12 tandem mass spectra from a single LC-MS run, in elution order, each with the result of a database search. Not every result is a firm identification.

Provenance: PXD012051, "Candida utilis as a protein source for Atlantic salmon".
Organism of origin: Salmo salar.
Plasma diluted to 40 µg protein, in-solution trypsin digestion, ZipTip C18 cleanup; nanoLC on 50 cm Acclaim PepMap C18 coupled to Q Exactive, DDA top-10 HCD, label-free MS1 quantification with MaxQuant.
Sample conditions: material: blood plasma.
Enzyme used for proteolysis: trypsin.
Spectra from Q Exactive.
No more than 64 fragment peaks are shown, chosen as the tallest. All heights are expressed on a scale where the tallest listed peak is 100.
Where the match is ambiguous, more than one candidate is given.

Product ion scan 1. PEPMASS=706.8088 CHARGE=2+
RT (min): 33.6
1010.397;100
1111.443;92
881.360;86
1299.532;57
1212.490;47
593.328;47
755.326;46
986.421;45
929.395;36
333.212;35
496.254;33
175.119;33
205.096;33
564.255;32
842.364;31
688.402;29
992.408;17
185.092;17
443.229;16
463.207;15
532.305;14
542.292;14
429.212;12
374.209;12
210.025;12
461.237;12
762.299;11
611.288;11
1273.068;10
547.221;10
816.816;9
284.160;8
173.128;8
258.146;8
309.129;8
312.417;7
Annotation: [(173.128, "a(2)"), (175.119, "y(1)"), (284.160, "b(3)-18"), (463.207, "y(3)"), (564.255, "y(4)"), (881.360, "y(7)"), (1010.397, "y(8)"), (1111.443, "y(9)"), (1212.490, "y(10)"), (1299.532, "y(11)")]
Proposed sequence: ISTTEN[Ammonia-loss]GYTC[Carbamidomethyl]QR
Assignment confidence: leaning, 70%
Alternative assignments: something unlisted - doubtful, 30%

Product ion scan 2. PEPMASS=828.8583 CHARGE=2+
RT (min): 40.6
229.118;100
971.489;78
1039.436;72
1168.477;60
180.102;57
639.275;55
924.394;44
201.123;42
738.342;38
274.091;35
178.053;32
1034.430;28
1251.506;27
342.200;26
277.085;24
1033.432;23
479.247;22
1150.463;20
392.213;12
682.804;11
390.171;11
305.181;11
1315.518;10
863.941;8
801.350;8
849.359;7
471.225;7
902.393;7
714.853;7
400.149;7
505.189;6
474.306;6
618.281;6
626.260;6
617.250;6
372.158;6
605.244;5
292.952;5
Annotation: [(201.123, "a(2)"), (229.118, "b(2)"), (277.085, "M[Oxidation]E internal"), (305.181, "y(3)"), (342.200, "b(3)"), (372.158, "ELM[Oxidation]-18 internal"), (390.171, "ELM[Oxidation] internal"), (392.213, "y(4)"), (471.225, "b(4)-18"), (479.247, "y(5)"), (618.281, "b(5)"), (639.275, "y(6)"), (738.342, "y(7)"), (1039.436, "y(10)"), (1150.463, "y(11)-18"), (1168.477, "y(11)"), (1251.506, "y(12)-64"), (1315.518, "y(12)")]
Proposed sequence: VELM[Oxidation]EN[Deamidated]GEVC[Carbamidomethyl]SSASK
Assignment confidence: confident, 99%
Mods: oxidation on M4, deamidation on N6 and carbamidomethylation on C10; Monoisotopic mass: 1655.7019 Da; Bond coverage: 9 of 14

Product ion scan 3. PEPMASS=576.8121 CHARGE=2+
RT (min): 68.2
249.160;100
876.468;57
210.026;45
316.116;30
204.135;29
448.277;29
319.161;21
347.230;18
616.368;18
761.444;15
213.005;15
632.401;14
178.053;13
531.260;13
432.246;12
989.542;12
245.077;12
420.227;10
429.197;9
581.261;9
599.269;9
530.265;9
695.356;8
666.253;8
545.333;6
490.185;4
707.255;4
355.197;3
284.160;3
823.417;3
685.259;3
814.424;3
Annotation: [(245.077, "DE internal"), (249.160, "a(2)"), (316.116, "DEA internal"), (347.230, "y(3)"), (429.197, "LDEA internal"), (448.277, "y(4)"), (632.401, "y(6)"), (761.444, "y(7)"), (876.468, "y(8)")]
Proposed sequence: YLDEAITSIK
Assignment confidence: confident, 99%
Mods: none; Monoisotopic mass: 1151.6074 Da; Bond coverage: 5 of 9

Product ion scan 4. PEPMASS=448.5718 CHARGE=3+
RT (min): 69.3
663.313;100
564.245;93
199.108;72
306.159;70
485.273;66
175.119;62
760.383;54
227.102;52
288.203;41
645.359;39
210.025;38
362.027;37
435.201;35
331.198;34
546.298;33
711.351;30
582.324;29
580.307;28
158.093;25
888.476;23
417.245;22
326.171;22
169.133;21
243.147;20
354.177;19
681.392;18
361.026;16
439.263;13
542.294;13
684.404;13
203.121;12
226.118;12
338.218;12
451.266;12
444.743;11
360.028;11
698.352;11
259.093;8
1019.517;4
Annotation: [(158.093, "y(1)-17"), (175.119, "y(1)"), (199.108, "EP-28 internal"), (226.118, "b(2)-17"), (227.102, "EP internal"), (243.147, "b(2)"), (259.093, "EE internal"), (306.159, "y(2)"), (326.171, "EPV internal"), (338.218, "b(3)-18"), (435.201, "y(3)"), (485.273, "b(4)"), (564.245, "y(4)"), (582.324, "b(5)"), (663.313, "y(5)"), (681.392, "b(6)")]
Proposed sequence: [Carbamyl]-AKIEPVVEEMR
Assignment confidence: fairly confident, 85%
Alternative assignments: something unlisted - doubtful, 15%
Mods: carbamylation on the N-terminus; Monoisotopic mass: 1342.6915 Da; Bond coverage: 8 of 10

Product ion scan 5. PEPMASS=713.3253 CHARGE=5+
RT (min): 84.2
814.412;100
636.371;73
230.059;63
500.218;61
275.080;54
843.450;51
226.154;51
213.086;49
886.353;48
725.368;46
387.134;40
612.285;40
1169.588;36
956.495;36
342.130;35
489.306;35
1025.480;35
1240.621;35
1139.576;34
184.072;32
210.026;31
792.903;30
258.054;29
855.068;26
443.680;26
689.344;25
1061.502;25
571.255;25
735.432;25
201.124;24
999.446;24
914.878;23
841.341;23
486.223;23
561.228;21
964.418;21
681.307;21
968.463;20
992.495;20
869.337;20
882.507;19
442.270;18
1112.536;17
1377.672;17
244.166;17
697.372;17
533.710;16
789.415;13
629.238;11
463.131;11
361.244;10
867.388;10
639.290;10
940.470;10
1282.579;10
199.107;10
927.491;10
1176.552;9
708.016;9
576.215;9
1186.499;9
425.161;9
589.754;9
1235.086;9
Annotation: [(258.054, "b(2)-17"), (275.080, "b(2)"), (342.130, "PDE internal"), (361.244, "y(3)"), (387.134, "PC[Carbamidomethyl]E internal"), (443.680, "b(7)^2"), (489.306, "y(5)"), (500.218, "b(8)^2"), (612.285, "PKPC[Carbamidomethyl]E internal"), (629.238, "PDETAN[Deamidated] internal"), (636.371, "y(6)"), (689.344, "y(13)^2"), (725.368, "PKPC[Carbamidomethyl]EL internal"), (735.432, "y(7)"), (789.415, "y(15)^2"), (855.068, "y(24)^3"), (869.337, "b(7)-17"), (882.507, "y(8)"), (886.353, "b(7)"), (999.446, "b(8)"), (1025.480, "y(19)^2"), (1169.588, "y(11)"), (1240.621, "y(12)"), (1377.672, "y(13)")]
Proposed sequence: C[Carbamidomethyl]NPKPC[Carbamidomethyl]ELPDETAN[Deamidated]GHYSIHAGDDFVFGATIK via the M+1 peak
Assignment confidence: fairly confident, 90%
Mods: carbamidomethylation on C1, carbamidomethylation on C6 and deamidation on N14; Monoisotopic mass: 3560.5977 Da; Bond coverage: 13 of 31; Protein: Complement factor H (cfhl5, A0ABM3CBB4); Location: 98-129

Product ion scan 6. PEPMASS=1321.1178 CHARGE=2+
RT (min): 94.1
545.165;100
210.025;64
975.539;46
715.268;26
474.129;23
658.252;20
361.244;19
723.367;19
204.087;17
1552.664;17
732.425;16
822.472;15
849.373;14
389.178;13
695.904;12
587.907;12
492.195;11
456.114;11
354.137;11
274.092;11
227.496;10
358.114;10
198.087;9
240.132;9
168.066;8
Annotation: [(361.244, "y(3)"), (456.114, "b(4)-18"), (474.129, "b(4)"), (545.165, "b(5)"), (658.252, "b(6)"), (715.268, "b(7)"), (732.425, "y(8)"), (975.539, "y(11)")]
Proposed sequence: C[Carbamidomethyl]DTN[Ammonia-loss]ALGMNIHNQVDGSVGSGAVTIK
Assignment confidence: doubtful, 35%
Alternative assignments: something unlisted - leaning, 65%

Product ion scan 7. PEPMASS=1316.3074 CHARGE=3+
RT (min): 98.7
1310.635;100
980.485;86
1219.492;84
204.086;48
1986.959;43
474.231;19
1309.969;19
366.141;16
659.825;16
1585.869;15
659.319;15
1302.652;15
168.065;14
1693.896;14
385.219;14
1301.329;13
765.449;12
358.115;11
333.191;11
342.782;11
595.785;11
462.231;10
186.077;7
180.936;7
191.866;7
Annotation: [(333.191, "y(3)"), (385.219, "b(3)"), (462.231, "y(4)"), (474.231, "y(8)^2"), (659.319, "y(11)^2"), (659.825, "y(11)^2 13C"), (1309.969, "prec-17^3"), (1986.959, "b(18)")]
Proposed sequence: LRDIQNAASQQFNENAADVTALQEQLEAREEESAR via the M+2 peak
Assignment confidence: doubtful, 25%
Alternative assignments: LRDIQNAASQQFNENAADVTALQ[Deamidated]EQLEAREEESAR via the M+1 peak - doubtful, 20%; LRDIQNAASQQFNENAADVTALQEQ[Deamidated]LEAREEESAR via the M+1 peak - doubtful, 10%; something unlisted - tentative, 45%

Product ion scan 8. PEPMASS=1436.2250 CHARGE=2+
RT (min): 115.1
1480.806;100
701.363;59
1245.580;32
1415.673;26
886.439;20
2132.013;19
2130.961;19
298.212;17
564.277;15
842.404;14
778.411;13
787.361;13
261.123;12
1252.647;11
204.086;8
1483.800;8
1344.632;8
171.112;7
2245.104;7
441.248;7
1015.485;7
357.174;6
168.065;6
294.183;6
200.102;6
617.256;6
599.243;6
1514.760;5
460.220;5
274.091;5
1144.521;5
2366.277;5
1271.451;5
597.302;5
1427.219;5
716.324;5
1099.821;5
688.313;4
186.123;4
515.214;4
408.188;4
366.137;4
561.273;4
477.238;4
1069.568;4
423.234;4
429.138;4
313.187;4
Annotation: [(313.187, "b(3)"), (423.234, "b(4)-18"), (441.248, "b(4)"), (597.302, "y(5)"), (842.404, "y(8)"), (1252.647, "y(12)"), (1427.219, "prec-17^2"), (1514.760, "b(14)-17"), (2245.104, "y(21)")]
Proposed sequence: QLAQGKPSESNIFMSPISISSAFAMTK via the M+1 peak
Assignment confidence: tentative, 60%
Alternative assignments: something unlisted - tentative, 40%

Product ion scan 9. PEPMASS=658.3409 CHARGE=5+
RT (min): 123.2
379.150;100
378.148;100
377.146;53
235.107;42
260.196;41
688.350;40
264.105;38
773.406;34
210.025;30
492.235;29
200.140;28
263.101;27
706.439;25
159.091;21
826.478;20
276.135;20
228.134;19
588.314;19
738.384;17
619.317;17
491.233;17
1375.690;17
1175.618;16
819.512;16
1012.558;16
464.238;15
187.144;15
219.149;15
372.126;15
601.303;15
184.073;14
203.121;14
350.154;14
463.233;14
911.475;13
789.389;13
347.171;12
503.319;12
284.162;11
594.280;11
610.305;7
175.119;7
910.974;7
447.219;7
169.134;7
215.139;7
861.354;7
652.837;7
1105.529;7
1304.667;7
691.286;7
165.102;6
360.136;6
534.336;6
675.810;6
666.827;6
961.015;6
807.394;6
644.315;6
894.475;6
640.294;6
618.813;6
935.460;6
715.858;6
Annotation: [(159.091, "imm(W)"), (260.196, "y(2)"), (347.171, "FQA internal"), (503.319, "y(4)"), (588.314, "y(9)^2"), (601.303, "b(7)-18"), (610.305, "b(13)-17^2"), (618.813, "b(13)^2"), (619.317, "b(7)"), (644.315, "y(10)-17^2"), (652.837, "y(10)^2"), (688.350, "y(11)^2"), (773.406, "y(13)^2"), (789.389, "b(9)-18"), (807.394, "b(9)"), (826.478, "y(7)"), (910.974, "y(15)^2"), (911.475, "y(15)^2 13C"), (935.460, "b(10)"), (1012.558, "y(8)"), (1105.529, "b(12)-18"), (1175.618, "y(9)"), (1304.667, "y(10)"), (1375.690, "y(11)")]
Proposed sequence: KVGGGYGSTQSTIMVFQAVAEYWSHVKDLK via the M+1 peak
Assignment confidence: fairly confident, 90%
Mods: none; Monoisotopic mass: 3285.6492 Da; Bond coverage: 13 of 29

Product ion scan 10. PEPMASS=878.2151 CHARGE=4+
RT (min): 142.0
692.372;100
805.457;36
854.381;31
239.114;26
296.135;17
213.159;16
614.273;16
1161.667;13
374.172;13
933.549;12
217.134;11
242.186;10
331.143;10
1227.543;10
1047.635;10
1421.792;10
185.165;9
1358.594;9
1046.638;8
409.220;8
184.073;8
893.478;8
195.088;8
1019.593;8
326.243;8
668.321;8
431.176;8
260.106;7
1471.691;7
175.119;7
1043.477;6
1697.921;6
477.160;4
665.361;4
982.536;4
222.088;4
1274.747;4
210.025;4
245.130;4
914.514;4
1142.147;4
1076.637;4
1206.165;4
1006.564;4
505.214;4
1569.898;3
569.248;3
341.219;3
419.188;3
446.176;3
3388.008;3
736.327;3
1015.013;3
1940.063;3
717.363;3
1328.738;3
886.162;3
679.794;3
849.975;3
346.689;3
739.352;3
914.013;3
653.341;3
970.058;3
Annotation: [(175.119, "y(1)"), (185.165, "IV-28 internal"), (195.088, "HG internal"), (213.159, "IV internal"), (217.134, "PF-28 internal"), (239.114, "b(2)"), (242.186, "LK internal"), (245.130, "PF internal"), (260.106, "C[Carbamidomethyl]V internal"), (296.135, "b(3)"), (326.243, "IVL internal"), (331.143, "GIC[Carbamidomethyl] internal"), (346.689, "y(6)^2"), (374.172, "PFE internal"), (409.220, "b(4)"), (505.214, "PFEM internal"), (569.248, "b(5)"), (614.273, "b(11)^2"), (668.321, "b(6)"), (679.794, "b(12)^2"), (692.372, "y(6)"), (717.363, "PFEMIV internal"), (736.327, "b(13)^2"), (739.352, "b(7)"), (805.457, "y(7)"), (854.381, "b(8)"), (933.549, "y(8)"), (970.058, "y(16)^2"), (1019.593, "y(17)^2"), (1046.638, "y(9)"), (1047.635, "y(9) 13C"), (1161.667, "y(10)"), (1206.165, "y(20)^2"), (1227.543, "b(11)"), (1274.747, "y(11)"), (1358.594, "b(12)"), (1421.792, "y(12)"), (1471.691, "b(13)"), (1697.921, "y(14)")]
Proposed sequence: THGIC[Carbamidomethyl]VADPFEMIVLKEFFIDLKLPYSAVR via the M+1 peak
Assignment confidence: confident, 99%
Mods: carbamidomethylation on C5; Monoisotopic mass: 3507.8298 Da; Bond coverage: 21 of 29

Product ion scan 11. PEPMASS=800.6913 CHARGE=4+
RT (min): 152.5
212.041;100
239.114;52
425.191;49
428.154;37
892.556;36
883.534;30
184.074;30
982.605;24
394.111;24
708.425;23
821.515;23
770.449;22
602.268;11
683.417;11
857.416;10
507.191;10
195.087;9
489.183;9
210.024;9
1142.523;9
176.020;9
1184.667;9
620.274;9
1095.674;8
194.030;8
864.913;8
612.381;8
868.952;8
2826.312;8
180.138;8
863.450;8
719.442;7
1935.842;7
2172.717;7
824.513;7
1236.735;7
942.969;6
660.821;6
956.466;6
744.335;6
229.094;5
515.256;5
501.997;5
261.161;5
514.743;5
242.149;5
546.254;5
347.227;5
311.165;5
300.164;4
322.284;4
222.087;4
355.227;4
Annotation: [(515.256, "b(4)"), (708.425, "y(6)"), (744.335, "b(6)"), (821.515, "y(7)"), (857.416, "b(7)"), (864.913, "b(15)^2"), (892.556, "y(8)"), (1142.523, "b(10)-18")]
Proposed sequence: TYLHNDIESSLVNNQPVVGLLALYTLALK via the M+1 peak
Assignment confidence: fairly confident, 90%
Mods: none; Monoisotopic mass: 3197.7336 Da; Bond coverage: 7 of 28; Protein: Transcobalamin-2 (TCO2, C0H8M3); Location: 76-104

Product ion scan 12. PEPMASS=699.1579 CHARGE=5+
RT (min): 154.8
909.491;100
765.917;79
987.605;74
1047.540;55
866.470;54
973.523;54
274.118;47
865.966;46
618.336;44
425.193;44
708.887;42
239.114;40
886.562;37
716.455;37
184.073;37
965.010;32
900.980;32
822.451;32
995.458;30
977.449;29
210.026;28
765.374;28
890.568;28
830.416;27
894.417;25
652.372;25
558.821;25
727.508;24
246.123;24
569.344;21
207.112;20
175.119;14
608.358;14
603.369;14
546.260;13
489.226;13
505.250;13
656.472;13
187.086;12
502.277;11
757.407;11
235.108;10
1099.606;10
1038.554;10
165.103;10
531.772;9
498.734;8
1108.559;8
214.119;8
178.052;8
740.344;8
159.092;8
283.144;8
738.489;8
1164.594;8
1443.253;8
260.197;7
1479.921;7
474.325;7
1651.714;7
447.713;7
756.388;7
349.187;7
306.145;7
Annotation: [(159.092, "imm(W)"), (175.119, "y(1)"), (207.112, "AY-28 internal"), (214.119, "AAA internal"), (235.108, "AY internal"), (246.123, "a(2)"), (274.118, "b(2)"), (306.145, "AAY internal"), (502.277, "y(8)^2"), (558.821, "y(9)^2"), (569.344, "y(5)"), (608.358, "y(10)^2"), (708.887, "y(12)^2"), (740.344, "b(7)-18"), (757.407, "y(13)-17^2"), (765.917, "y(13)^2"), (822.451, "y(14)^2"), (865.966, "y(15)^2"), (866.470, "y(15)^2 13C"), (900.980, "y(16)-17^2"), (909.491, "y(16)^2"), (965.010, "y(17)-17^2"), (973.523, "y(17)^2"), (1038.554, "y(18)-17^2"), (1099.606, "y(9)-17")]
Proposed sequence: SWLNAADYVAAAYFQSSLNNSVLFMRPLPSR via the M+3 peak
Assignment confidence: fairly confident, 85%
Alternative assignments: something unlisted - doubtful, 15%
Mods: none; Monoisotopic mass: 3487.7347 Da; Bond coverage: 12 of 30; Protein: Protein LEG1 homolog (LOC106607754, A0A1S3S853); Location: 243-273